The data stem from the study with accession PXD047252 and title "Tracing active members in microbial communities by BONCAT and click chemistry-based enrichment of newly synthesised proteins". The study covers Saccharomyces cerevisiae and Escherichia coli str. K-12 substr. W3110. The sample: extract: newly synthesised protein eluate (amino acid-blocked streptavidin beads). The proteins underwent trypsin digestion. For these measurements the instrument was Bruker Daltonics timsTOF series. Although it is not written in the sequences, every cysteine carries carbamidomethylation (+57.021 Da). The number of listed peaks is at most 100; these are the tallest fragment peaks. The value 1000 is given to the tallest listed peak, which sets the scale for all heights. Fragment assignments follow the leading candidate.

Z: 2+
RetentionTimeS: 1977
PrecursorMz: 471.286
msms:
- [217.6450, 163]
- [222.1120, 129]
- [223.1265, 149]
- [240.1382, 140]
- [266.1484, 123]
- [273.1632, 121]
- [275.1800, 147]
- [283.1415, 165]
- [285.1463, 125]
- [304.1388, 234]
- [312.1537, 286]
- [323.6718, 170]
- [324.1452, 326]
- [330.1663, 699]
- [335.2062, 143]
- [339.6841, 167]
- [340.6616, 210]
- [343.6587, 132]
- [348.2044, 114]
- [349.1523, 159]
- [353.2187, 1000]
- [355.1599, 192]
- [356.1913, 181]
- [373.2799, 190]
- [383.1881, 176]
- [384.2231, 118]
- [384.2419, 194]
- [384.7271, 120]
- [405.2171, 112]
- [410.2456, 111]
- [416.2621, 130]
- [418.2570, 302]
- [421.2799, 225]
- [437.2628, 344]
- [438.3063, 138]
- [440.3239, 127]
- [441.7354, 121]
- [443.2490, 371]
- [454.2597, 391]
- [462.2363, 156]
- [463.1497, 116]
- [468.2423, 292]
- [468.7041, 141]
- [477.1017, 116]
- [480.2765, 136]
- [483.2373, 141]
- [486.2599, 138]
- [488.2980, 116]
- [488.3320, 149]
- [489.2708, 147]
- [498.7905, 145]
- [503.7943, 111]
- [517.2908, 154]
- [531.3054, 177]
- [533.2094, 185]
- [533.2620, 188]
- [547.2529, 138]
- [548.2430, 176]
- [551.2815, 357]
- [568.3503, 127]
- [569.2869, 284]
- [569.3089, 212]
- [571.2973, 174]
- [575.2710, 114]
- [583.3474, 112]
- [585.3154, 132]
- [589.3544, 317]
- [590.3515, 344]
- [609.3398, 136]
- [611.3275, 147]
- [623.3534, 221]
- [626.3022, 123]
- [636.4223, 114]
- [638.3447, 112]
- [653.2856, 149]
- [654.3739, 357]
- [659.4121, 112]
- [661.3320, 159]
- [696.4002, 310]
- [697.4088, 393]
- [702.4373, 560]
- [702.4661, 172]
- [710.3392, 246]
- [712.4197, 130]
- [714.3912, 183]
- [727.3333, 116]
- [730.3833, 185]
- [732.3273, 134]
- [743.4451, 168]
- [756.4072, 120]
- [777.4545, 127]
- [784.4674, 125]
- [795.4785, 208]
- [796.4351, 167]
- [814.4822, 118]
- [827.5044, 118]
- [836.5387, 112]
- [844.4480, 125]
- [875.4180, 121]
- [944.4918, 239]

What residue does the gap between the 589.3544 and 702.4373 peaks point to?
Difference 113.0829, in line with leucine or isoleucine (L/I) (residue mass 113.0841).

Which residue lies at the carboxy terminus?
K = lysine.

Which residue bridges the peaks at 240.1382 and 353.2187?
Gap 113.0805: leucine or isoleucine (L/I), residue mass 113.0841.

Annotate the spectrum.
240.1382 is b2, 285.1463 is b5++, 335.2062 is b3-H2O, 353.2187 is b3, 373.2799 is y3, 454.2597 is b4, 551.2815 is b5-H2O, 569.2869 is b5, 589.3544 is y5, 702.4373 is y6, 777.4545 is b7-H2O

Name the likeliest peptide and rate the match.
(pyro)-QKLTDLIK (prob. 95%)

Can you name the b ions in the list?
b2, b3, b4 and b5.

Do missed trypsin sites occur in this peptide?
missed=1; after K2.

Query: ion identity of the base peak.
The signal at m/z 353.2187 corresponds to b3, namely the first 3 residues (QKL), charge 1+.